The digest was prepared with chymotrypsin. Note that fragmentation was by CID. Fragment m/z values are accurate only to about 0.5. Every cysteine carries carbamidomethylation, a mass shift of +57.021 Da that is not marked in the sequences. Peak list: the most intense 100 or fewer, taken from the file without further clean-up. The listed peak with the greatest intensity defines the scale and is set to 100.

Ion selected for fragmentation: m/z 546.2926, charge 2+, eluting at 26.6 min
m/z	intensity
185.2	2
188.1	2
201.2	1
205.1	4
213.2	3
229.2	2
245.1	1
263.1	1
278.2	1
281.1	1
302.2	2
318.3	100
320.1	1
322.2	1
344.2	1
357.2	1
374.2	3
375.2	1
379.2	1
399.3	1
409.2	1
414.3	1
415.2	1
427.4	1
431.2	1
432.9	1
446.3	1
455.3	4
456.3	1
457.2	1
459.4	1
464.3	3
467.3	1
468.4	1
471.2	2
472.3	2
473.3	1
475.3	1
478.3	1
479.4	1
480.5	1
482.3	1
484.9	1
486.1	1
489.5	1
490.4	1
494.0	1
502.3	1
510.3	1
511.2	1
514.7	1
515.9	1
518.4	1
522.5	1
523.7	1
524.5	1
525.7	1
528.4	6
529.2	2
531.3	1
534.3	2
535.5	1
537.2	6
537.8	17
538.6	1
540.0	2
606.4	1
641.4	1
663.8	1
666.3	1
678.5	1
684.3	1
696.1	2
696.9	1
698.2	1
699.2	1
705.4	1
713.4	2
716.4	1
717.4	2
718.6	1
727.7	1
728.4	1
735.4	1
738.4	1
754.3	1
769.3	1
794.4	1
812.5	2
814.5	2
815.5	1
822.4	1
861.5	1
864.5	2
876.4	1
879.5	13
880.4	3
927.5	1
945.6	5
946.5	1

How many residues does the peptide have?
Peptide length = 10 residues.

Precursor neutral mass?
Multiplying (m/z − 1.00728) by 2 gives a neutral mass of 1090.571 Da.

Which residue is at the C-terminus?
The residue is glutamine (Q).

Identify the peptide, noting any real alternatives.
LVGSEKVTMQ (prob. 99%)

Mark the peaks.
y8 at 879.5, b2 at 213.2, b9 at 945.6, precursor-H2O^2+ at 537.2, y8 13C at 880.4, b9 13C at 946.5

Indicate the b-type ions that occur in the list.
b2 and b9.